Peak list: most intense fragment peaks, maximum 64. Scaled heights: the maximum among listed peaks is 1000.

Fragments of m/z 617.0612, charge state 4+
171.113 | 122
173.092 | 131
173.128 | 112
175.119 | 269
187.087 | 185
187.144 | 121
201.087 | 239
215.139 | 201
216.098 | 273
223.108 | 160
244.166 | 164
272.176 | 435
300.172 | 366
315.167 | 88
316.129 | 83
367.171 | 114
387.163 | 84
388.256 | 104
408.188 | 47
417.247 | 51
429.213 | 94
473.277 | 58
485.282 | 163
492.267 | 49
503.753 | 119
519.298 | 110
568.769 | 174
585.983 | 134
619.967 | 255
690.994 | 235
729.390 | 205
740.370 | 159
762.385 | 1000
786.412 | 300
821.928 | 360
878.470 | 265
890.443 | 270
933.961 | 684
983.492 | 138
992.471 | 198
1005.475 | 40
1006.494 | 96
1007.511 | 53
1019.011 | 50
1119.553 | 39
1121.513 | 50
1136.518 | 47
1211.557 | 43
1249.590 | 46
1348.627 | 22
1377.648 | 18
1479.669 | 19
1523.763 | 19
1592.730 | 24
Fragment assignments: 216.098 [internal SGA], 272.176 [a2], 300.172 [b2], 315.167 [internal AVSG], 388.256 [y3], 429.213 [b3], 519.298 [y4], 762.385 [y13(2+)], 890.443 [y16(2+)], 933.961 [y17(2+)], 983.492 [y18(2+)], 1019.011 [y19(2+)], 1523.763 [y13]
Peptide matches:
#1 LWEAVSGAQPAGREEVEHMIQK (90%)
Formula: C107H169N31O34S; Theoretical neutral mass: 2464.2169 Da; Mass error: -0.5 ppm; Explained intensity: 41%; Order not fixed by the main ion series: L1-W2, G7-Q9, P10-H18, I20-K22

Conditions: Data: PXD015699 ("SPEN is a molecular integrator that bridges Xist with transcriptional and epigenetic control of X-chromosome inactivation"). Species of origin: Mus musculus. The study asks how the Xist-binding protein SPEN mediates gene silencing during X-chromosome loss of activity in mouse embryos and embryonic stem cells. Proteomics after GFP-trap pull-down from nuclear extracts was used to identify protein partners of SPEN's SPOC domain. The sample: material: nuclear extract; extract: GFP-trap immunoprecipitate. Digestion of the proteins employed trypsin. The fragmentation method was HCD, and the measurements were made on Q Exactive HF-X.